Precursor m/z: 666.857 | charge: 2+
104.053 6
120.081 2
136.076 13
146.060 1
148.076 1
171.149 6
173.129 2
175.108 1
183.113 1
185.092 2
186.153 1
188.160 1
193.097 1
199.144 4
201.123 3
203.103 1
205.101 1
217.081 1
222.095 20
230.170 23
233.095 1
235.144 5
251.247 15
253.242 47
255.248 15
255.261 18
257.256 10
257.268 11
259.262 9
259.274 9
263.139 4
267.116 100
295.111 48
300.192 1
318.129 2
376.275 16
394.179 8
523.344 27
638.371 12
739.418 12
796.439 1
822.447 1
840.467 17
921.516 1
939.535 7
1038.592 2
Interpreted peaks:
ion	m/z
y1	376.275
y2	523.344
y3	638.371
y4	739.418
y5	840.467
y6	939.535
b2	295.111
b3	394.179
y5-H2O	822.447
y6-H2O	921.516
a2	267.116
internal VV-CO	171.149
internal VT-CO	173.129
internal TT-CO	175.108
internal VT-H2O	183.113
internal TT-H2O	185.092
internal VV	199.144
internal VT	201.123
internal TT	203.103
internal TD	217.081
internal YV-CO	235.144
internal YV	263.139
internal VVT	300.192
internal TTD	318.129
immonium M	104.053
immonium F	120.081
immonium Y	136.076
whole tag	230.170
Candidate: MYVVTTDFK[TMT6plex]
Est. probability: 0.99
PTMs: a TMT 6/10/11-plex tag on K9
Elemental formula: C59[13C]4H98N11[15N]O17S
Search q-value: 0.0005
Organism: Mytilus galloprovincialis
Observed mass: 1331.699 Da
Order not fixed by the main ion series: M1-Y2

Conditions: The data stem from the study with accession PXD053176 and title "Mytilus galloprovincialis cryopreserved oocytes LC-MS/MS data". The sample was sourced from Mytilus galloprovincialis. Recorded for this sample: material: oocytes; multiplexed conditions: seawater control, DMSO 1.5 M, ethylene glycol 1.5 M, each cryoprotectant with flash freezing or monitored slow freezing; fraction: 3. Enzymatic digestion was performed using trypsin. Measured on LTQ Orbitrap Elite.